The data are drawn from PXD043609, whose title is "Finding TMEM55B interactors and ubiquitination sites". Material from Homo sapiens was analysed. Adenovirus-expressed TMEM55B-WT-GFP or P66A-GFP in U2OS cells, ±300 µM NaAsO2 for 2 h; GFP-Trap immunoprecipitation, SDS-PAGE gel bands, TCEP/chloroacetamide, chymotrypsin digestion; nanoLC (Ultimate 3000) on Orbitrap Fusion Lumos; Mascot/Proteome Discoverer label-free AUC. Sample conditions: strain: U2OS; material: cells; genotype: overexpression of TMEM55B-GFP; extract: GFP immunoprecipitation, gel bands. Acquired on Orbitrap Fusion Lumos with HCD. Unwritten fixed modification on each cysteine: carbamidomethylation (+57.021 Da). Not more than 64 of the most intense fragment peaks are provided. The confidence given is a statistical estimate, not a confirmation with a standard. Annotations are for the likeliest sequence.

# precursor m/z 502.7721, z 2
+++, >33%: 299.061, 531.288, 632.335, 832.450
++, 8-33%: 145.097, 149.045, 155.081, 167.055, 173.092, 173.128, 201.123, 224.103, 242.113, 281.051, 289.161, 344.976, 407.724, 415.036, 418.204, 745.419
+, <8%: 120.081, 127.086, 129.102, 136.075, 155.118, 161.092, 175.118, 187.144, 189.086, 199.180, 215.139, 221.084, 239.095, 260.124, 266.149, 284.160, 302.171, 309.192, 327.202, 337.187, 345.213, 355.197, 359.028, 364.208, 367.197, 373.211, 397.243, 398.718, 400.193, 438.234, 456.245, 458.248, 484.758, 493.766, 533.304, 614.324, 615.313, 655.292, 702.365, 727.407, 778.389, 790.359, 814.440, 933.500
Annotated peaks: 145.10 a2; 155.08 b2-H2O; 161.09 int. TS-CO; 173.09 b2; 173.13 int. SL-CO; 175.12 y1; 187.14 int. LT-CO; 189.09 int. TS; 201.12 int. SL; 215.14 int. LT; 242.11 b3-H2O; 260.12 b3; 266.15 y5(2+); 284.16 int. TSL-H2O; 289.16 y3; 302.17 int. TSL; 345.21 a4; 355.20 b4-H2O; 364.21 y7-H2O(2+); 373.21 b4; 400.19 y4-H2O; 407.72 y8-H2O(2+); 418.20 y4; 456.25 b5-H2O; 458.25 y9-H2O(2+); 493.77 prec-H2O(2+); 531.29 y5; 614.32 y6-H2O; 615.31 y6-NH3; 632.34 y6; 727.41 y7-H2O; 745.42 y7; 814.44 y8-H2O; 832.45 y8; 933.50 y9
Rank 1: ATSLTLEGGR - confident
PTMs: none; Calculated monoisotopic mass: 1003.5298 Da; Share of listed intensity explained: 74%; Cleavages seen: 8 of 9; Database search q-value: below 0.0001; From protein: Ubiquitin carboxyl-terminal hydrolase 32 (USP32, Q8NFA0); Protein's organism: Homo sapiens; Stretches of unproven order: none